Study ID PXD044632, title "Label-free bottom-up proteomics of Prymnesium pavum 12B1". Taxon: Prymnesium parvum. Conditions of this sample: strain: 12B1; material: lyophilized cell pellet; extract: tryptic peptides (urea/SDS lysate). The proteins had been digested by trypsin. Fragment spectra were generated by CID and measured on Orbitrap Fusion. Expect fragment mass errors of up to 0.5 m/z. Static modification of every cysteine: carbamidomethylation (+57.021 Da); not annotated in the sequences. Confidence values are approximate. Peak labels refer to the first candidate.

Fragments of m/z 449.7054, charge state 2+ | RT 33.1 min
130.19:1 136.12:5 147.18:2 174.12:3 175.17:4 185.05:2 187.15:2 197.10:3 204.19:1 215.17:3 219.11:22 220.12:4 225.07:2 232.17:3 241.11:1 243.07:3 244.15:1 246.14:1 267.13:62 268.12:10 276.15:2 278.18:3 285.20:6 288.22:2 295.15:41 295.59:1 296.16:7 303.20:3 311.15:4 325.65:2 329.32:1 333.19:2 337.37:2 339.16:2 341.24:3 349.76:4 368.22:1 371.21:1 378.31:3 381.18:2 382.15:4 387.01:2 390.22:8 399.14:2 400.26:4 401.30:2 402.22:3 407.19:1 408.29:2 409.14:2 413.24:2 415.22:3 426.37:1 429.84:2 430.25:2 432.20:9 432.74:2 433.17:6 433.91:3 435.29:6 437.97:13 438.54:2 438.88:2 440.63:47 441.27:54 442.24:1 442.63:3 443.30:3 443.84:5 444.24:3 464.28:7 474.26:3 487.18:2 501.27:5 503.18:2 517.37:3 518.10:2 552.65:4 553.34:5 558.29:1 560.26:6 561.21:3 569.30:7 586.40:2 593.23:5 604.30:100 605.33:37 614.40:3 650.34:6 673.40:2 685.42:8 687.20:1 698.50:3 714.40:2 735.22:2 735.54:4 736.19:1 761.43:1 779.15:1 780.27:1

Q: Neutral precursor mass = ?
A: It comes to 897.396 Da, via (m/z − 1.00728) × 2.

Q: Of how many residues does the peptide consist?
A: 7 residues in total.

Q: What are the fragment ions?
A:
175.17: y1
267.13: a2
295.15: b2
382.15: b3
402.22: y3
440.63: parent-H2O 2+
517.37: y4
593.23: b5-H2O
604.30: y5
605.33: y5 13C

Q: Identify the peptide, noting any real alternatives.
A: YMSDNLR
Conf.: very likely
Runners-up: none

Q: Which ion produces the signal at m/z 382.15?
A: m/z 382.15, ion b3, the first 3 residues (YMS), charge 1+.

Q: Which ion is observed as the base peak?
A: That's y5 at m/z 604.30, in other words the last 5 residues (SDNLR), charge 1+.

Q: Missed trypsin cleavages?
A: Count: 0.

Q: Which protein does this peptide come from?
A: Choline transporter-like protein (AB1Y20_005848, A0AB34J0L2), residues 694 to 700.